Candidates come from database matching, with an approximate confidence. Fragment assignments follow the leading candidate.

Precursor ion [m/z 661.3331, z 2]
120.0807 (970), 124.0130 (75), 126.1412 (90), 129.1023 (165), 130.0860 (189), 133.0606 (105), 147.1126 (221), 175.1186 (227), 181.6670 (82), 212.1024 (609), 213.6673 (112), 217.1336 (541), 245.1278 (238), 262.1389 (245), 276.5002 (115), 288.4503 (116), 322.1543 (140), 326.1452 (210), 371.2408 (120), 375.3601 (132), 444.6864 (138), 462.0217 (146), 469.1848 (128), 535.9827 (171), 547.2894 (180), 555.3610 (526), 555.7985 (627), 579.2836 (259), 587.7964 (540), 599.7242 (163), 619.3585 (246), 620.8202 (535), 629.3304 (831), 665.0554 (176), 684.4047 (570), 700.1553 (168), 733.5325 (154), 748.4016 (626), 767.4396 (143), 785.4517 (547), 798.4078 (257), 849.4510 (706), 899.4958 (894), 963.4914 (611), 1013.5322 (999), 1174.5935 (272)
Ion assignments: 120.0807 = imm. F, 175.1186 = y_1, 217.1336 = a_2, 245.1278 = b_2, 322.1543 = y_2, 326.1452 = PNN internal, 371.2408 = y_3-CH4SO, 555.3610 = y_5-CH4SO, 555.7985 = y_10-CH4SO^2, 579.2836 = y_10-NH3^2, 587.7964 = y_10^2, 619.3585 = y_5, 629.3304 = p-CH4SO^2, 684.4047 = y_6-CH4SO, 748.4016 = y_6, 785.4517 = y_7-CH4SO, 849.4510 = y_7, 899.4958 = y_8-CH4SO, 963.4914 = y_8, 1013.5322 = y_9-CH4SO, 1174.5935 = y_10
Putative IDs:
1. FPNNTEALLM[+15.9949]R | very strong
Mods: oxidation on M10
Formula: C57H92N16O18S
Calculated mass: 1320.6496 Da
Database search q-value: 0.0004
Protein match: Ancillary SecYEG translocon subunit/Cell division coordinator CpoB TPR domain-containing protein (THSYN_01920, A0A2K8U2M4)
Neutral mass: 1320.652 Da
Order not fixed by the main ion series: A7-L9

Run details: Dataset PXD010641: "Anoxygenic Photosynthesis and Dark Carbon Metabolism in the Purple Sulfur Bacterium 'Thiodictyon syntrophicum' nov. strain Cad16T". This one is from Candidatus Thiodictyon syntrophicum str. Cad16. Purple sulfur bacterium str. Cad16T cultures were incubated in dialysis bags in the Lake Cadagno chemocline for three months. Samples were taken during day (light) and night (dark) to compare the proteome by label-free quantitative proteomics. Experimental condition: strain: Cad16T; genome: GCA_002813775.1; material: cells from in situ dialysis bag culture; medium: autotrophic Pfennig's medium II; setting: Lake Cadagno chemocline, in situ. Proteins were digested with trypsin. The fragmentation method was HCD, and the measurements were made on Q Exactive.